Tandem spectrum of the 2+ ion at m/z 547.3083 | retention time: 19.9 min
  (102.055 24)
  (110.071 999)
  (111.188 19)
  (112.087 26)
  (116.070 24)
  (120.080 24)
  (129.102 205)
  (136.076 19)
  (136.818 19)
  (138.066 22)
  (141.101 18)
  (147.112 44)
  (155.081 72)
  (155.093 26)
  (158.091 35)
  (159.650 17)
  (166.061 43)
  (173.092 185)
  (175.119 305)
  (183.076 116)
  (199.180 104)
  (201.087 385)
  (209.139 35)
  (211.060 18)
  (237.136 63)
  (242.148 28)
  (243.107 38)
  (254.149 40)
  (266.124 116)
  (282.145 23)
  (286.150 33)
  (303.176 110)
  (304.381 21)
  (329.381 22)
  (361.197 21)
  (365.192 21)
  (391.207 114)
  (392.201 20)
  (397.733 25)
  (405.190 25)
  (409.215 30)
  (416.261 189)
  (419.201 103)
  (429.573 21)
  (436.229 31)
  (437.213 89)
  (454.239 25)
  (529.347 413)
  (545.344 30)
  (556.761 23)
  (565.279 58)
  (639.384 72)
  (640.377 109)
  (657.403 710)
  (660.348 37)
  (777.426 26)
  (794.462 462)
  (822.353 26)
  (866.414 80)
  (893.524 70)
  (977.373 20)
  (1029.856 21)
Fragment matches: 175.119 -> y1, 303.176 -> y2, 416.261 -> y3, 529.347 -> y4, 657.403 -> y5, 794.462 -> y6, 397.733 -> y6^2, 893.524 -> y7, 201.087 -> b2, 437.213 -> b4, 565.279 -> b5, 158.091 -> y1-17, 286.150 -> y2-17, 640.377 -> y5-17, 777.426 -> y6-17, 183.076 -> b2-18, 282.145 -> b3-18, 419.201 -> b4-18, 660.348 -> b6-18, 102.055 -> a1, 173.092 -> a2, 409.215 -> a4, 209.139 -> int. VH-28, 237.136 -> int. VH, 242.148 -> int. QL, 266.124 -> int. HQ, 365.192 -> int. VHQ, 436.229 -> int. AVHQ, 110.071 -> immonium H, 112.087 -> immonium R-17
Rank 1: EAVHQLLQR (0.99)
Elemental formula: C47H80N16O14
Calculated monoisotopic mass: 1092.6040 Da
Matched intensity: 79%
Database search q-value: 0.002
From protein: NAD(P)-binding domain-containing protein (PCOR1329_LOCUS77950, A0ABN9XQW8)
Location: 23-31
Residues whose order the peaks leave open: E1-A2

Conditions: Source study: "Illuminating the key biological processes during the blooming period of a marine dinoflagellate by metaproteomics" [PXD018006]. In terms of species, the sample is from Prorocentrum donghaiense. Sample details: material: cells (field phytoplankton); setting: coastal sea, dinoflagellate bloom area; extract: tryptic peptides, high-pH reversed-phase fraction. Protease: trypsin. The spectra come from Q Exactive HF, and fragmentation was by HCD.